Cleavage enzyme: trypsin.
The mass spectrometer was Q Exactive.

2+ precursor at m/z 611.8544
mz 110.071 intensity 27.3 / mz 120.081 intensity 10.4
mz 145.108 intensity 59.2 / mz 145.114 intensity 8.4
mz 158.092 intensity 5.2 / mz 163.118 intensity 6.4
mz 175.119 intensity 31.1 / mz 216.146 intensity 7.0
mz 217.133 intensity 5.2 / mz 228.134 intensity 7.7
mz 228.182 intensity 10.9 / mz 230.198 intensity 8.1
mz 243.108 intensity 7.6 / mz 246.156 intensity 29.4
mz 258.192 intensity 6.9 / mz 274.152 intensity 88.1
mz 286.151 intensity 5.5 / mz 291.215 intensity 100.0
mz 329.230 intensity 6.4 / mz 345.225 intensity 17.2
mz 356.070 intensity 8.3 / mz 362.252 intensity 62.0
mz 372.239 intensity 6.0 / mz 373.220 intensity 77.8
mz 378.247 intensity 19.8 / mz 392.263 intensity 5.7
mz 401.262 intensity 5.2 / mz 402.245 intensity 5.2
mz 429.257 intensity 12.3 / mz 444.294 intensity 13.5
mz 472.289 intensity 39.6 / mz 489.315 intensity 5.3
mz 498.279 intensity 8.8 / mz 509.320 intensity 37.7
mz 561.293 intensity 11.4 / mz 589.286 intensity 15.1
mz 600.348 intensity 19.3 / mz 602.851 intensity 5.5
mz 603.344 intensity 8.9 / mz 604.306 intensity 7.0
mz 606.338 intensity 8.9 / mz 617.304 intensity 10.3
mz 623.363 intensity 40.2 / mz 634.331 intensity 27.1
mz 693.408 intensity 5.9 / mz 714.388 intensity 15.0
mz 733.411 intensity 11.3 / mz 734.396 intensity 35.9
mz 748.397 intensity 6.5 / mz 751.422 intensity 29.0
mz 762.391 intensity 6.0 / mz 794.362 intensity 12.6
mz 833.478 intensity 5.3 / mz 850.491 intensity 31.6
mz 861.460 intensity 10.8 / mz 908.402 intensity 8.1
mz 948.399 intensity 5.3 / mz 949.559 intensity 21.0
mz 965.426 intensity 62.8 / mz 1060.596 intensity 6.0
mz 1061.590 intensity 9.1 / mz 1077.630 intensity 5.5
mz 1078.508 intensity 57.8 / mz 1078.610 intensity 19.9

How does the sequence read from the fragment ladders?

With m/z 611.8544 and charge 2+, the precursor has a neutral mass of 1221.694 Da.

y ions read from the C-terminal end; the starting point is water plus a proton (19.018):
y1 291.215: +272.197 = K(+144.10)
y2 362.252: +71.037 = A
y3 509.320: +147.068 = F
y4 623.363: +114.043 = N
y5 751.422: +128.059 = Q
y6 850.491: +99.069 = V
y7 949.559: +99.068 = V
MH+ - last y ion: 273.14 = E with the terminal +144.10

Take a proton (1.007) as the start and read the b series from the N-terminus:
b1 274.152: +273.145 = E with the terminal +144.10
b2 373.220: +99.068 = V
b3 472.289: +99.069 = V
b4 600.348: +128.059 = Q
b5 714.388: +114.040 = N
b6 861.460: +147.072 = F
From the final b ion to the whole peptide (MH+ minus water): 343.23 = perhaps A + K(+144.10) (order unknown)

The peptide assignment is (+144.10)-EVVQNFAK(+144.10), for which the calculated mass is 1221.696 Da.

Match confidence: confident, 99%
Labelled peaks:
- 120.081: immonium F
- 145.108: tag ion
- 228.134: int VQ
- 243.108: int QN
- 246.156: a1
- 274.152: b1
- 291.215: y1
- 345.225: a2
- 362.252: y2
- 373.220: b2
- 444.294: a3
- 472.289: b3
- 509.320: y3
- 600.348: b4
- 602.851: precursor-H2O++
- 603.344: precursor-NH3++
- 606.338: y4-NH3
- 623.363: y4
- 714.388: b5
- 734.396: y5-NH3
- 751.422: y5
- 850.491: y6
- 861.460: b6
- 949.559: y7